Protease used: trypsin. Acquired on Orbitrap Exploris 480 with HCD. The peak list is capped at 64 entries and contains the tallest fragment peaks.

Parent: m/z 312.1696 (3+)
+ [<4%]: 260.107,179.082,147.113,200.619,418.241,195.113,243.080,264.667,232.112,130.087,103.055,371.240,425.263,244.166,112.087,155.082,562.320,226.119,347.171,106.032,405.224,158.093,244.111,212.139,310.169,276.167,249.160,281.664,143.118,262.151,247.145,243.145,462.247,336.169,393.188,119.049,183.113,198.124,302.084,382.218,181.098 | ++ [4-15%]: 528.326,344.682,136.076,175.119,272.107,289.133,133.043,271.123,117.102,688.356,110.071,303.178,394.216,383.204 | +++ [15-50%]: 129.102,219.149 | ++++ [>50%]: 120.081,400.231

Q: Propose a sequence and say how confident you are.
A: FVC[+57.0215]KPGAR
Posterior probability: 99%

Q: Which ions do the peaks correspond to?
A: y1+ at 175.119, y3+ at 303.178, y4+ at 400.231, y4++ at 200.619, y5+ at 528.326, y5++ at 264.667, y6+ at 688.356, y6++ at 344.682, y7++ at 394.216, b2+ at 247.145, y1-NH3+ at 158.093, y4-H2O+ at 382.218, y4-NH3+ at 383.204, b6-H2O++ at 336.169, a2+ at 219.149, int. PG at 155.082, int. PGA at 226.119, int. VC[+57.0215]-CO at 232.112, int. VC[+57.0215] at 260.107, int. C[+57.0215]K at 289.133, R-NH3 immonium at 112.087, F immonium at 120.081, C(cam) immonium at 133.043

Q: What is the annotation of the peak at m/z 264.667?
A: What appears at m/z 264.667 is y5++, namely the last 5 residues (KPGAR), charge 2+.

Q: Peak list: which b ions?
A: b2.